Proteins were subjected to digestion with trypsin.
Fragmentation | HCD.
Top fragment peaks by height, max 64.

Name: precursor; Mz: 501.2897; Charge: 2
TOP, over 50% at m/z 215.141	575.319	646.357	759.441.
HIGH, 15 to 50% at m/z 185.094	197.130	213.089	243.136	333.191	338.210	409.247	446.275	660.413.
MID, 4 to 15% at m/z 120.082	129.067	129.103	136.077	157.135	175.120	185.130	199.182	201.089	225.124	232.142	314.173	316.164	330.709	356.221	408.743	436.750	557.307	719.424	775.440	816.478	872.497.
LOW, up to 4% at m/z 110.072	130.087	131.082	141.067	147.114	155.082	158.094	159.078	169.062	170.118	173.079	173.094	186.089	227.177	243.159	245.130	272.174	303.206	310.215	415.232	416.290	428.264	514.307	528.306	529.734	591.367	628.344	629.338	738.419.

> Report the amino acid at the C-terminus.
R, arginine.

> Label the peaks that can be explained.
175.120 y1 +R; 232.142 y2 +G; 333.191 y3 +T; 446.275 y4 +L; 575.319 y5 +E; 646.357 y6 +A; 759.441 y7 +L; 243.136 b2 +EI; 356.221 b3 +L; 158.094 y1-NH3; 316.164 y3-NH3; 428.264 y4-H2O; 557.307 y5-H2O; 628.344 y6-H2O; 225.124 b2-H2O; 338.210 b3-H2O; 409.247 b4-H2O; 215.141 a2; 131.082 int. TG-CO; 141.067 int. TG-H2O; 157.135 int. LA-CO; 159.078 int. TG; 173.094 int. AE-CO; 185.130 int. LA; 199.182 int. IL-CO; 201.089 int. AE; 227.177 int. IL; 314.173 int. LAE

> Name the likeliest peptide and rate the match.
EILAELTGR, probability 90%